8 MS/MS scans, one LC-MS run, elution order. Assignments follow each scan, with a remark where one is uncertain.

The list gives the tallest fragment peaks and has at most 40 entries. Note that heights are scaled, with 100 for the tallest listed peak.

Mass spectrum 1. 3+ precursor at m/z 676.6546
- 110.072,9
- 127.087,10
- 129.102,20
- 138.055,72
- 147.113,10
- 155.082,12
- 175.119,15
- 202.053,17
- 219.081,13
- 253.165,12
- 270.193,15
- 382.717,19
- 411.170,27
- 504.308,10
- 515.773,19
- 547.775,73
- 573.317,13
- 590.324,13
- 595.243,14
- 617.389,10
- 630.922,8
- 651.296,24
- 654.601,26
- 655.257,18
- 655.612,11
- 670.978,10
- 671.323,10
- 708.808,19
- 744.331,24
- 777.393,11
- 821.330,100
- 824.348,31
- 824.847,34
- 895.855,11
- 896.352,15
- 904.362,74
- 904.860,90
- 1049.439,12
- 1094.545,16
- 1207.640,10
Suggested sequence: LRPHLM(+15.99)SQDIPEDW(+31.99)DK (confidence 85%)
Calculated monoisotopic mass: 2026.9418 Da
Explained intensity: 41%
Neutral mass: 2026.942 Da
Interpreted peaks:
- 110.072,9 = imm H
- 127.087,10 = b2-NH3^2
- 129.102,20 = y1-H2O
- 138.055,72 = n/a
- 147.113,10 = y1
- 155.082,12 = n/a
- 175.119,15 = b3-H2O^2
- 202.053,17 = n/a
- 219.081,13 = n/a
- 253.165,12 = b2-NH3
- 270.193,15 = b2
- 382.717,19 = b6^2
- 411.170,27 = y6^2
- 504.308,10 = b4
- 515.773,19 = n/a
- 547.775,73 = b9^2
- 573.317,13 = n/a
- 590.324,13 = n/a
- 595.243,14 = y4
- 617.389,10 = b5
- 630.922,8 = n/a
- 651.296,24 = n/a
- 654.601,26 = n/a
- 655.257,18 = n/a
- 655.612,11 = n/a
- 670.978,10 = p-NH3^3
- 671.323,10 = n/a
- 708.808,19 = n/a
- 744.331,24 = n/a
- 777.393,11 = n/a
- 821.330,100 = y6
- 824.348,31 = n/a
- 824.847,34 = n/a
- 895.855,11 = n/a
- 896.352,15 = n/a
- 904.362,74 = n/a
- 904.860,90 = n/a
- 1049.439,12 = y8
- 1094.545,16 = b9
- 1207.640,10 = b10

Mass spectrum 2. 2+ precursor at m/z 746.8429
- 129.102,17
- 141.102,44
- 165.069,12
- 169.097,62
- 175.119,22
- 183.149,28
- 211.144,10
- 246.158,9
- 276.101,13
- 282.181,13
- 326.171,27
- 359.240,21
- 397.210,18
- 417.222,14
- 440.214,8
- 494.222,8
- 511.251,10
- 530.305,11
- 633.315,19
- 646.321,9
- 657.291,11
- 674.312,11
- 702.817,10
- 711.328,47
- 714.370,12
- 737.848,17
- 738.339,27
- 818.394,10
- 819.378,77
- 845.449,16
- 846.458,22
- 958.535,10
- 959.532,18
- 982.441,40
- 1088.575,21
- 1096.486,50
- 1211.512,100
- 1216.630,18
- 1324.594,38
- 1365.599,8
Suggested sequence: APIDNYAN(+0.98)C(+57.02)NLAR (confidence 90%) or APIDNYANC(+57.02)N(+0.98)LAR (confidence 5%)
Calculated monoisotopic mass: 1491.6776 Da
Explained intensity: 78%
Neutral mass: 1491.671 Da
Interpreted peaks, assuming the first:
- 129.102,17 = n/a
- 141.102,44 = a2
- 165.069,12 = n/a
- 169.097,62 = b2
- 175.119,22 = y1
- 183.149,28 = PI-CO internal
- 211.144,10 = PI internal
- 246.158,9 = y2
- 276.101,13 = n/a
- 282.181,13 = b3
- 326.171,27 = PID internal
- 359.240,21 = y3
- 397.210,18 = b4
- 417.222,14 = n/a
- 440.214,8 = PIDN internal
- 494.222,8 = b5-NH3
- 511.251,10 = b5
- 530.305,11 = n/a
- 633.315,19 = y5
- 646.321,9 = a6
- 657.291,11 = b6-NH3
- 674.312,11 = b6
- 702.817,10 = y12-NH3^2
- 711.328,47 = y12^2
- 714.370,12 = n/a
- 737.848,17 = p-H2O^2
- 738.339,27 = p-NH3^2
- 818.394,10 = n/a
- 819.378,77 = y7
- 845.449,16 = n/a
- 846.458,22 = n/a
- 958.535,10 = n/a
- 959.532,18 = n/a
- 982.441,40 = y8
- 1088.575,21 = n/a
- 1096.486,50 = y9
- 1211.512,100 = y10
- 1216.630,18 = n/a
- 1324.594,38 = y11
- 1365.599,8 = n/a

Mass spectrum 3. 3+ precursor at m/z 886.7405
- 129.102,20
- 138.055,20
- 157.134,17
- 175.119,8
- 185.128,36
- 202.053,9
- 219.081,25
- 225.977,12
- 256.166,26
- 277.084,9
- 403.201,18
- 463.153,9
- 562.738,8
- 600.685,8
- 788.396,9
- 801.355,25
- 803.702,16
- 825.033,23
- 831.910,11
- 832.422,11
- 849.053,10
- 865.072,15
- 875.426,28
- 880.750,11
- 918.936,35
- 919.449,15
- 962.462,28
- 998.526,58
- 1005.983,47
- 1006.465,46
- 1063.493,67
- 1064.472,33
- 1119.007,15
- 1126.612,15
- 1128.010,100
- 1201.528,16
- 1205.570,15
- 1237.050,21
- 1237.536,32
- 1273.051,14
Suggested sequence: LAAM(+15.99)EDSSSSSSSGSMKPEQLENLR at M+1 (confidence 99%)
Calculated monoisotopic mass: 2656.1956 Da
Explained intensity: 70%
Neutral mass: 2657.200 Da (M+1 peak)
Interpreted peaks:
- 129.102,20 = n/a
- 138.055,20 = n/a
- 157.134,17 = a2
- 175.119,8 = y1
- 185.128,36 = b2
- 202.053,9 = n/a
- 219.081,25 = AM(+15.99) internal
- 225.977,12 = n/a
- 256.166,26 = b3
- 277.084,9 = M(+15.99)E internal
- 403.201,18 = b4
- 463.153,9 = AM(+15.99)ED internal
- 562.738,8 = n/a
- 600.685,8 = n/a
- 788.396,9 = y14^2
- 801.355,25 = y22^3
- 803.702,16 = n/a
- 825.033,23 = y23^3
- 831.910,11 = y15^2
- 832.422,11 = n/a
- 849.053,10 = n/a
- 865.072,15 = p-CH4SO^3
- 875.426,28 = y16^2
- 880.750,11 = n/a
- 918.936,35 = y17^2
- 919.449,15 = n/a
- 962.462,28 = y18^2
- 998.526,58 = y8
- 1005.983,47 = y19^2
- 1006.465,46 = n/a
- 1063.493,67 = y20^2
- 1064.472,33 = n/a
- 1119.007,15 = y21-H2O^2
- 1126.612,15 = y9
- 1128.010,100 = y21^2
- 1201.528,16 = y22^2
- 1205.570,15 = n/a
- 1237.050,21 = y23^2
- 1237.536,32 = n/a
- 1273.051,14 = n/a

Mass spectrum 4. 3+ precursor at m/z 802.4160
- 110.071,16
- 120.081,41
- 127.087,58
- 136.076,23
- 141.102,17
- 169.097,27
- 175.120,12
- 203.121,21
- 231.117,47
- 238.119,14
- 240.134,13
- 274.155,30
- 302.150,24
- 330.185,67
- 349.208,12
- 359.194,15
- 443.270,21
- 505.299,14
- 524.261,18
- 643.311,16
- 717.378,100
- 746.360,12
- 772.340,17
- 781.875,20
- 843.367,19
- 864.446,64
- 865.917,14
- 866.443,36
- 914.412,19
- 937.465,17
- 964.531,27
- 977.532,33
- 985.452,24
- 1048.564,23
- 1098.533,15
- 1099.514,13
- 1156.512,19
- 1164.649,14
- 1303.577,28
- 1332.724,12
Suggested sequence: VMVIPSLSEEEAAALFPN(+0.98)GVTTK at M+1 (confidence 70%)
Neutral mass: 2404.226 Da (M+1 peak)
Interpreted peaks:
- 110.071,16 = n/a
- 120.081,41 = imm F
- 127.087,58 = n/a
- 136.076,23 = n/a
- 141.102,17 = n/a
- 169.097,27 = n/a
- 175.120,12 = n/a
- 203.121,21 = a2
- 231.117,47 = b2
- 238.119,14 = n/a
- 240.134,13 = n/a
- 274.155,30 = n/a
- 302.150,24 = y6-NH3^2
- 330.185,67 = b3
- 349.208,12 = y3
- 359.194,15 = y7^2
- 443.270,21 = b4
- 505.299,14 = y5
- 524.261,18 = n/a
- 643.311,16 = n/a
- 717.378,100 = y7
- 746.360,12 = n/a
- 772.340,17 = n/a
- 781.875,20 = n/a
- 843.367,19 = n/a
- 864.446,64 = y8
- 865.917,14 = n/a
- 866.443,36 = n/a
- 914.412,19 = n/a
- 937.465,17 = n/a
- 964.531,27 = n/a
- 977.532,33 = y9
- 985.452,24 = n/a
- 1048.564,23 = y10
- 1098.533,15 = n/a
- 1099.514,13 = n/a
- 1156.512,19 = n/a
- 1164.649,14 = n/a
- 1303.577,28 = n/a
- 1332.724,12 = n/a

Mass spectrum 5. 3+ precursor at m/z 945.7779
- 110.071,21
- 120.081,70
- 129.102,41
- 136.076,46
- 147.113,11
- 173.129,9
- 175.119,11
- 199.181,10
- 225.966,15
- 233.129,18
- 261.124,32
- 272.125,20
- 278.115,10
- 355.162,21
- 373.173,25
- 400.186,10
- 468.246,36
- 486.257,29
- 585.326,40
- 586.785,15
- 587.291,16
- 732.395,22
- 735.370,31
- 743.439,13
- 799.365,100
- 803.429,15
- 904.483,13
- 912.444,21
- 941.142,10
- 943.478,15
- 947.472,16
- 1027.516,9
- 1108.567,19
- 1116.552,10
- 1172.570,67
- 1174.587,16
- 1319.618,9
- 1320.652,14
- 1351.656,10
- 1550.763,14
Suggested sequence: (+57.02)-VDTIVFATGYNYDFPYLPSSAM(+15.99)YK (confidence 70%)
Neutral mass: 2834.312 Da
Interpreted peaks:
- 110.071,21 = n/a
- 120.081,70 = imm F
- 129.102,41 = a1
- 136.076,46 = imm Y
- 147.113,11 = y1
- 173.129,9 = n/a
- 175.119,11 = n/a
- 199.181,10 = n/a
- 225.966,15 = n/a
- 233.129,18 = PY-CO internal
- 261.124,32 = PY internal
- 272.125,20 = b2
- 278.115,10 = YN internal
- 355.162,21 = b3-H2O
- 373.173,25 = b3
- 400.186,10 = y7^2
- 468.246,36 = b4-H2O
- 486.257,29 = b4
- 585.326,40 = b5
- 586.785,15 = y10^2
- 587.291,16 = y10^2 iso1
- 732.395,22 = b6
- 735.370,31 = y7-CH4SO
- 743.439,13 = n/a
- 799.365,100 = y7
- 803.429,15 = b7
- 904.483,13 = b8
- 912.444,21 = y8
- 941.142,10 = n/a
- 943.478,15 = b9-H2O
- 947.472,16 = n/a
- 1027.516,9 = n/a
- 1108.567,19 = y10-CH4SO
- 1116.552,10 = n/a
- 1172.570,67 = y10
- 1174.587,16 = n/a
- 1319.618,9 = y11
- 1320.652,14 = n/a
- 1351.656,10 = n/a
- 1550.763,14 = n/a

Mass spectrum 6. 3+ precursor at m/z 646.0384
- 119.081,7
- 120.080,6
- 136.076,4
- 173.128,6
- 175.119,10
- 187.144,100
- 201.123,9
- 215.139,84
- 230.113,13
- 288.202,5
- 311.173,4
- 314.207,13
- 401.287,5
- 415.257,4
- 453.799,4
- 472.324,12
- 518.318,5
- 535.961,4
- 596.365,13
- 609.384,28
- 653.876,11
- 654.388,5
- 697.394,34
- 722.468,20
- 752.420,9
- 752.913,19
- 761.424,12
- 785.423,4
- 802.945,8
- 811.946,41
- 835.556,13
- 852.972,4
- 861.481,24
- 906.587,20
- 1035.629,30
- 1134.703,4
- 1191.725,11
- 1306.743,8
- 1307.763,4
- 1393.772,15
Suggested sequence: TLVTQSN(+0.98)GVEALIHAILR (confidence 90%)
Calculated monoisotopic mass: 1935.0789 Da
Explained intensity: 94%
Neutral mass: 1935.093 Da
Interpreted peaks:
- 119.081,7 = n/a
- 120.080,6 = n/a
- 136.076,4 = n/a
- 173.128,6 = VT-CO internal
- 175.119,10 = y1
- 187.144,100 = a2
- 201.123,9 = VT internal
- 215.139,84 = b2
- 230.113,13 = TQ internal
- 288.202,5 = y2
- 311.173,4 = n/a
- 314.207,13 = b3
- 401.287,5 = y3
- 415.257,4 = b4
- 453.799,4 = y8^2
- 472.324,12 = y4
- 518.318,5 = y9^2
- 535.961,4 = n/a
- 596.365,13 = y11^2
- 609.384,28 = y5
- 653.876,11 = y12^2
- 654.388,5 = n/a
- 697.394,34 = y13^2
- 722.468,20 = y6
- 752.420,9 = y14-H2O^2
- 752.913,19 = y14-NH3^2
- 761.424,12 = y14^2
- 785.423,4 = n/a
- 802.945,8 = y15-H2O^2
- 811.946,41 = y15^2
- 835.556,13 = y7
- 852.972,4 = y16-NH3^2
- 861.481,24 = y16^2
- 906.587,20 = y8
- 1035.629,30 = y9
- 1134.703,4 = y10
- 1191.725,11 = y11
- 1306.743,8 = y12
- 1307.763,4 = n/a
- 1393.772,15 = y13

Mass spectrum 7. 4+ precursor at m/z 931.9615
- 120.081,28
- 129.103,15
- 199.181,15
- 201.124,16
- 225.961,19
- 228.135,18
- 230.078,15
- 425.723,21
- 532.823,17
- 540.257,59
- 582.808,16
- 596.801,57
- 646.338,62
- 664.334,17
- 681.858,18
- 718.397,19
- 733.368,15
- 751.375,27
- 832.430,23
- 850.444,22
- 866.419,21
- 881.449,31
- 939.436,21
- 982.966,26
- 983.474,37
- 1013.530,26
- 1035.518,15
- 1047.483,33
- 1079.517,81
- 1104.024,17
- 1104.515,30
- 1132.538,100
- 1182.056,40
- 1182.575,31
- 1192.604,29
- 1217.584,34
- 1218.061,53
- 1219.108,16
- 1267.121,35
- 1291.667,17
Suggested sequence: H(+57.02)ELLNSVNDIVAVGIESFYATNDHYYSNEILK (confidence 30%) or HE(+57.02)LLNSVNDIVAVGIESFYATNDHYYSNEILK (confidence 5%)
Neutral mass: 3723.817 Da
Interpreted peaks, assuming the first:
- 120.081,28 = imm F
- 129.103,15 = y1-H2O
- 199.181,15 = n/a
- 201.124,16 = n/a
- 225.961,19 = n/a
- 228.135,18 = LN internal
- 230.078,15 = ND internal
- 425.723,21 = b7^2
- 532.823,17 = n/a
- 540.257,59 = b9^2
- 582.808,16 = n/a
- 596.801,57 = b10^2
- 646.338,62 = b11^2
- 664.334,17 = b5
- 681.858,18 = b12^2
- 718.397,19 = n/a
- 733.368,15 = b6-H2O
- 751.375,27 = b6
- 832.430,23 = b7-H2O
- 850.444,22 = b7
- 866.419,21 = n/a
- 881.449,31 = n/a
- 939.436,21 = y15^2
- 982.966,26 = y16^2
- 983.474,37 = y16^2 iso1
- 1013.530,26 = n/a
- 1035.518,15 = n/a
- 1047.483,33 = y17^2
- 1079.517,81 = b9
- 1104.024,17 = y18^2
- 1104.515,30 = n/a
- 1132.538,100 = y19^2
- 1182.056,40 = y20^2
- 1182.575,31 = n/a
- 1192.604,29 = b10
- 1217.584,34 = y21^2
- 1218.061,53 = n/a
- 1219.108,16 = n/a
- 1267.121,35 = y22^2
- 1291.667,17 = b11

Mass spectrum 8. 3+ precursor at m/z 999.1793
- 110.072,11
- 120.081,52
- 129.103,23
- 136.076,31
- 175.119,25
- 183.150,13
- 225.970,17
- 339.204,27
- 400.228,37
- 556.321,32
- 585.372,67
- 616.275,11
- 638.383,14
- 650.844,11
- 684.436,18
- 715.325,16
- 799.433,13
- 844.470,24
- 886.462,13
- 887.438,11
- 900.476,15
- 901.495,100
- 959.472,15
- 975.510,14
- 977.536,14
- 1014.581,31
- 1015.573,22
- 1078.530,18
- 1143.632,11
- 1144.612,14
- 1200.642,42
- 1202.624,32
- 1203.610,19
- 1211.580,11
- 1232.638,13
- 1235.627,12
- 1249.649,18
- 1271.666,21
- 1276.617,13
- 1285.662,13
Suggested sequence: LSPIQVDFVSYMDDLAGEIGC(+57.02)VPSLLR at M+1 (confidence 90%)
Calculated monoisotopic mass: 2993.4878 Da
Explained intensity: 55%
Neutral mass: 2994.516 Da (M+1 peak)
Interpreted peaks:
- 110.072,11 = n/a
- 120.081,52 = imm F
- 129.103,23 = n/a
- 136.076,31 = imm Y
- 175.119,25 = y1
- 183.150,13 = n/a
- 225.970,17 = n/a
- 339.204,27 = PIQ internal
- 400.228,37 = n/a
- 556.321,32 = n/a
- 585.372,67 = y5
- 616.275,11 = n/a
- 638.383,14 = b6
- 650.844,11 = n/a
- 684.436,18 = y6
- 715.325,16 = n/a
- 799.433,13 = n/a
- 844.470,24 = y7
- 886.462,13 = n/a
- 887.438,11 = n/a
- 900.476,15 = b8
- 901.495,100 = y8
- 959.472,15 = n/a
- 975.510,14 = n/a
- 977.536,14 = n/a
- 1014.581,31 = y9
- 1015.573,22 = n/a
- 1078.530,18 = n/a
- 1143.632,11 = y10
- 1144.612,14 = n/a
- 1200.642,42 = y11
- 1202.624,32 = n/a
- 1203.610,19 = n/a
- 1211.580,11 = n/a
- 1232.638,13 = b11-NH3
- 1235.627,12 = n/a
- 1249.649,18 = b11
- 1271.666,21 = y12
- 1276.617,13 = n/a
- 1285.662,13 = n/a

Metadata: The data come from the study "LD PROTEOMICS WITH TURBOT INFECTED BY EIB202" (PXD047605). The sample was sourced from Scophthalmus maximus. Recorded for this sample: material: liver lipid droplets; time: 48 hours post-injection; treatment: PBS injection (control). Digestion of the proteins employed trypsin. MS instrument: Q Exactive HF | fragmentation: HCD.